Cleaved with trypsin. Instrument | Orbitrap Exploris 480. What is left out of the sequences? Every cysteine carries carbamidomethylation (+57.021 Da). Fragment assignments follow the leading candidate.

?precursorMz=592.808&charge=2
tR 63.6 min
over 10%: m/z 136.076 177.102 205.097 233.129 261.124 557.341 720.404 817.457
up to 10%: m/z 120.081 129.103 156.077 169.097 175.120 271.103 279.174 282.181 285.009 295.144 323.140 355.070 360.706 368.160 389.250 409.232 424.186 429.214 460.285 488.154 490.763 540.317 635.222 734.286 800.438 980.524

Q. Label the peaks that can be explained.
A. 136.076: immonium Y; 817.457: y7; 557.341: y5; 233.129: internal-YP-CO; 177.102: a2; 261.124: internal-YP; 720.404: y6; 205.097: b2; 279.174: y5^2; 409.232: y7^2; 120.081: immonium F; 980.524: y8; 175.120: y1; 490.763: y8^2; 540.317: y5-NH3; 800.438: y7-NH3; 460.285: y4; 368.160: b3; 360.706: y6^2; 282.181: internal-PAL; 424.186: internal-YPY; 429.214: internal-PYPA; 169.097: internal-PA; 389.250: y3

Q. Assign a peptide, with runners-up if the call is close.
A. GFYPYPALTR, near certain, 99%

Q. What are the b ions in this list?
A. b2 and b3.

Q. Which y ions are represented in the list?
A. y1, y3, y4, y5, y6, y7 and y8.